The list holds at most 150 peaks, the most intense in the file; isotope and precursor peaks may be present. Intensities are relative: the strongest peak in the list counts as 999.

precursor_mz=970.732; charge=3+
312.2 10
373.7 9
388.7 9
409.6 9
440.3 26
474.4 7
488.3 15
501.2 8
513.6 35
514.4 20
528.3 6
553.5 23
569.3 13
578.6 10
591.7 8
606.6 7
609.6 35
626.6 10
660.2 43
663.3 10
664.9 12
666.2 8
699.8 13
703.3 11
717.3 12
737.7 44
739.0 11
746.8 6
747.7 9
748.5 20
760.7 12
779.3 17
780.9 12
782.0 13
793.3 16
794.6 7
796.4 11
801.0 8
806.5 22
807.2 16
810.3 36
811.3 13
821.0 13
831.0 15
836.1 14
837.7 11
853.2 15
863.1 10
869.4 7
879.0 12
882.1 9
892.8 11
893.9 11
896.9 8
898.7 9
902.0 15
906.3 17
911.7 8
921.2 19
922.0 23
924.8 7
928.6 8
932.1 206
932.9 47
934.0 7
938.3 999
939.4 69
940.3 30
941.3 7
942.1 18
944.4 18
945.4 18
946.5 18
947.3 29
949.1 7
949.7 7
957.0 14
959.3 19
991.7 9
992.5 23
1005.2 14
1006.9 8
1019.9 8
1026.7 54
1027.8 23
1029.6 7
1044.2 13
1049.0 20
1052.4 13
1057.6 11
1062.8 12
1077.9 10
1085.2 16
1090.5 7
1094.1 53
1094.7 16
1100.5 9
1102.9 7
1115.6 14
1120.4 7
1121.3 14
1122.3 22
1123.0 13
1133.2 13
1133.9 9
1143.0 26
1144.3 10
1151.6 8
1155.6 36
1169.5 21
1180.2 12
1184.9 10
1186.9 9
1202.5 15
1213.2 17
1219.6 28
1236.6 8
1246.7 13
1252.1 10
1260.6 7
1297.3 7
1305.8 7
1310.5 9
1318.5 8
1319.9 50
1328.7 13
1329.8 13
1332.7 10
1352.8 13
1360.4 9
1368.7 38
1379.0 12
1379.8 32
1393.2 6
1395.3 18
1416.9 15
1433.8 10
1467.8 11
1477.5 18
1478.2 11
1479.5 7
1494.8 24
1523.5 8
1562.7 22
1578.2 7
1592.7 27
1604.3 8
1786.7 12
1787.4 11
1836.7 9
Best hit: [TMT6plex]-YTDQS[Phospho]GEEEEDYESEEQLQHR, 0.95
Mods: a TMT 6/10/11-plex tag on the N-terminus and phosphorylation on S5 | Chemical formula: C114[13C]4H174N30[15N]O53P | Monoisotopic mass: 2909.1715 Da | Intensity explained: 43% | Taxon: Mus musculus
Ions assigned:
y3 440.3
y4 553.5
y8 1026.7
y9 1155.6
y10^2 660.2
y12 1562.7
b3 609.6
b8 1219.6
b11 1592.7
b20^2 1368.7
b5-98 806.5
b7-98 992.5
b10-98 1379.8
b11-98 1494.8
b20-98^2 1319.9
precursor-98^3 938.3
y8 iso1 1027.8

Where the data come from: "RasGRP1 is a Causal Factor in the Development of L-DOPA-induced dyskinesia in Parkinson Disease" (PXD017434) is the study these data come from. Species: Mus musculus. Conditions of this sample: material: striatum; treatment: L-DOPA; extract: phosphopeptide enrichment (Fe-NTA). Proteins were digested with trypsin. Which instrument and fragmentation? Orbitrap Fusion and CID. Fragments were measured at unit resolution, so match them within 0.5 m/z.